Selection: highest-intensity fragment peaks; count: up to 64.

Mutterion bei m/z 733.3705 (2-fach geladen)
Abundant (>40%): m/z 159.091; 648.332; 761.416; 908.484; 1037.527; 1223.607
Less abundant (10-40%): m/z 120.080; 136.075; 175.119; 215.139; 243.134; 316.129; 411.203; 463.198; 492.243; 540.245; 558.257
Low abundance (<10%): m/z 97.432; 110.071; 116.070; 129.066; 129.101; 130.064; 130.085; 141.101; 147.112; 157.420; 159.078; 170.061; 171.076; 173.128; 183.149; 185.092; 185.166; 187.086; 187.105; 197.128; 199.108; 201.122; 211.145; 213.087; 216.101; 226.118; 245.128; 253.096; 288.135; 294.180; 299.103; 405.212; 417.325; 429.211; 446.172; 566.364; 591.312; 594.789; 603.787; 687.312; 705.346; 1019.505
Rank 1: EIWEFLGVSTER (prob. 99%)
PTMs: none; Mass error: +1.1 ppm; Matched intensity: 80%; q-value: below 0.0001; Precursor neutral mass: 1464.726 Da; Order not fixed by the main ion series: E1-I2, T10-E11
Marked peaks:
175.119  y1 +R
405.212  y3 +TE
492.243  y4 +S
591.312  y5 +V
648.332  y6 +G
761.416  y7 +L
908.484  y8 +F
1037.527  y9 +E
1223.607  y10 +W
243.134  b2 +EI
429.211  b3 +W
558.257  b4 +E
1019.505  y9-H2O
603.787  y10-NH3 2+
411.203  b3-H2O
540.245  b4-H2O
687.312  b5-H2O
215.139  a2
288.135  int WE-CO
316.129  int WE
463.198  int WEF
120.080  immonium F
159.091  immonium W

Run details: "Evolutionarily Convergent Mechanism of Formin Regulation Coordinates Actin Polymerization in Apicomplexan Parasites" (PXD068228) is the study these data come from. The sample comes from Toxoplasma gondii ME49. The sample: strain: ME49; extract: in-gel tryptic digest. Proteolytic enzyme: trypsin. The measurements were made on Orbitrap Eclipse.